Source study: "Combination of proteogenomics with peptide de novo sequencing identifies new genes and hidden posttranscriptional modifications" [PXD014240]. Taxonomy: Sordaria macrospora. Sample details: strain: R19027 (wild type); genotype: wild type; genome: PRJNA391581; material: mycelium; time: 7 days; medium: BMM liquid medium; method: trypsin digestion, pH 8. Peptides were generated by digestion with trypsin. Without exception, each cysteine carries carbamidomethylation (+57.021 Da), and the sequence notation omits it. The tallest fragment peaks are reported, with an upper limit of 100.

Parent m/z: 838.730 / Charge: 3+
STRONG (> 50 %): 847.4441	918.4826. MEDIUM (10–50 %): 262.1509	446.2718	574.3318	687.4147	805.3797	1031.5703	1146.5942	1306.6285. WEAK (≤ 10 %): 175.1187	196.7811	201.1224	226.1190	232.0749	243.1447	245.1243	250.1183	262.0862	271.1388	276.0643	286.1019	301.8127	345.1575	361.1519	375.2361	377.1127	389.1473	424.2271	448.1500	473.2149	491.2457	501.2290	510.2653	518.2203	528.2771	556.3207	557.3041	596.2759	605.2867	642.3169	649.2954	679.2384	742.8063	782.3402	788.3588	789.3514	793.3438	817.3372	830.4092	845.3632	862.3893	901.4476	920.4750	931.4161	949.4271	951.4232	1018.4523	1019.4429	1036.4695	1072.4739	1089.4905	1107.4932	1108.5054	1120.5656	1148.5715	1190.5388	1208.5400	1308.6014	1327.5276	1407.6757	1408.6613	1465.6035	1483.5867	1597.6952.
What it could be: {"GVNKENYGSSATCDIACLQAISR": "99%"}
Modifications: only the fixed ones
Monoisotopic mass: 2513.1639 Da
Explained intensity: 90%
Protein match: Chorismate mutase (SMACR_04794, A0A8S9A422)
Identified fragments: y_1 (175.1187), int(IS) (201.1224), int(AC) (232.0749), a_3 (243.1447), y_2-NH3 (245.1243), int(TC) (262.0862), y_2 (262.1509), b_3 (271.1388), int(CD) (276.0643), int(IAC) (345.1575), y_3 (375.2361), int(TCD) (377.1127), int(CDI) (389.1473), y_7++ (424.2271), y_4 (446.2718), int(ATCD) (448.1500), int(ACLQ) (473.2149), b_5-H2O (510.2653), b_5 (528.2771), y_5-H2O (556.3207), y_5-NH3 (557.3041), y_5 (574.3318), b_12-NH3++ (596.2759), b_6 (642.3169), y_6 (687.4147), b_7-NH3 (788.3588), b_7 (805.3797), y_7-NH3 (830.4092), b_8-NH3 (845.3632), y_7 (847.4441), b_8 (862.3893), y_8-NH3 (901.4476), y_8 (918.4826), b_9-H2O (931.4161), b_9 (949.4271), b_10-H2O (1018.4523), b_10-NH3 (1019.4429), y_9 (1031.5703), b_10 (1036.4695), b_11-H2O (1089.4905), b_11 (1107.4932), b_11 13C (1108.5054), y_10 (1146.5942), b_12-H2O (1190.5388), b_12 (1208.5400), y_11 (1306.6285), y_12 (1407.6757), b_14-H2O (1465.6035), b_14 (1483.5867)